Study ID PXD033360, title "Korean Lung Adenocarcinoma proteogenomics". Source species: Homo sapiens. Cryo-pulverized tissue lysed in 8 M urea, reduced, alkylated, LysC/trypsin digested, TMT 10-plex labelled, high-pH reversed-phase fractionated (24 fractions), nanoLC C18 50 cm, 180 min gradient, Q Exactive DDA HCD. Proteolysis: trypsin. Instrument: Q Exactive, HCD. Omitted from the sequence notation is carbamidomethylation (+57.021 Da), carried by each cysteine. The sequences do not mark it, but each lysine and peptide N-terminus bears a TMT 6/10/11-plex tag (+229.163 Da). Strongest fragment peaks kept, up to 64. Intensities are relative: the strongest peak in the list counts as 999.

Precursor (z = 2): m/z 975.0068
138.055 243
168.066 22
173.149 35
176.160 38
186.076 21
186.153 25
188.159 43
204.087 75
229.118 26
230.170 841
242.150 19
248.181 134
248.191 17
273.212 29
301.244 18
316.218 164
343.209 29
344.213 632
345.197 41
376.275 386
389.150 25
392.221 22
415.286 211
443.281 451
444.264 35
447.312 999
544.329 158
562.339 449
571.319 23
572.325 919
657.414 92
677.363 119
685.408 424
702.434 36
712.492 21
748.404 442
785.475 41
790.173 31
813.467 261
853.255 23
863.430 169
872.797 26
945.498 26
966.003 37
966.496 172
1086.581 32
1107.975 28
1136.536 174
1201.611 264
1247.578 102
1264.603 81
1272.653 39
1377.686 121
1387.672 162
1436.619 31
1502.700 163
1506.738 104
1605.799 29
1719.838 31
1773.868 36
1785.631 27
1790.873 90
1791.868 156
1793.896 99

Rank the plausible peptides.
NVELQCLDADDAK (prob. 0.99)

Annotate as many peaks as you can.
{"229.118": "internal-VE", "230.170": "tag ion", "242.150": "internal-LQ", "316.218": "a1", "344.213": "b1", "376.275": "y1", "389.150": "internal-CLD", "415.286": "a2", "443.281": "b2", "447.312": "y2", "544.329": "a3", "562.339": "y3", "572.325": "b3", "657.414": "a4", "677.363": "y4", "685.408": "b4", "748.404": "y5", "785.475": "a5", "813.467": "b5", "863.430": "y6", "966.003": "p-H2O++", "966.496": "p-NH3++", "1086.581": "b7", "1136.536": "y8", "1201.611": "b8", "1247.578": "y9-NH3", "1264.603": "y9", "1272.653": "b9", "1377.686": "y10", "1387.672": "b10", "1502.700": "b11", "1506.738": "y11", "1605.799": "y12"}

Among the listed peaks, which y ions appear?
y1, y2, y3, y4, y5, y6, y8, y9, y10, y11 and y12.